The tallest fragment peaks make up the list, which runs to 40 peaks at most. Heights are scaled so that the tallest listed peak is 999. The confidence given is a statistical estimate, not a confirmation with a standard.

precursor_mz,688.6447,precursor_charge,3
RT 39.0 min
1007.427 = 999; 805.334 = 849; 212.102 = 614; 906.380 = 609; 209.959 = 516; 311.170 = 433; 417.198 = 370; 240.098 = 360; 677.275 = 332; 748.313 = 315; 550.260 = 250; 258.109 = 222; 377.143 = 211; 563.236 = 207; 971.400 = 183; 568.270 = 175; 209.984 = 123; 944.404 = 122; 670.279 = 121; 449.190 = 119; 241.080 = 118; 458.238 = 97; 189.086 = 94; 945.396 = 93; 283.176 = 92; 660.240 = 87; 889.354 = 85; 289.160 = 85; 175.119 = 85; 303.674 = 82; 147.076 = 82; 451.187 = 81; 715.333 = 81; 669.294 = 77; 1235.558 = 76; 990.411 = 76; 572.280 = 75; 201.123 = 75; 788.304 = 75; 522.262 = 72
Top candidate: EQPNVFNDITTGANNC[+57.0215]NR (confidence 99%)
Elemental formula: C83H130N28O32S
Calculated monoisotopic mass: 2062.9127 Da
Matched intensity: 77%
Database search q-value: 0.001
Ions assigned: 175.12 y1+, 289.16 y2+, 449.19 y3+, 563.24 y4+, 677.28 y5+, 748.31 y6+, 805.33 y7+, 906.38 y8+, 1007.43 y9+, 258.11 b2+, 568.27 b5+, 715.33 b6+, 944.40 b8+, 660.24 y5-NH3+, 788.30 y7-NH3+, 889.35 y8-NH3+, 990.41 y9-NH3+, 240.10 b2-H2O+, 241.08 b2-NH3+, 451.19 b4-H2O+, 550.26 b5-H2O+, 212.10 int PN, 311.17 int PNV, 377.14 int FND, 458.24 int PNVF, 572.28 int PNVFN

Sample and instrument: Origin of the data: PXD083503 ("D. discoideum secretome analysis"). The material is from Dictyostelium discoideum. Experimental condition: material: culture supernatant (secretome); treatment: starvation; time: 6 h; medium: phosphate buffer-sorbitol with 100 µM CaCl2. Digestion protease: trypsin. Acquisition instrument: Q Exactive.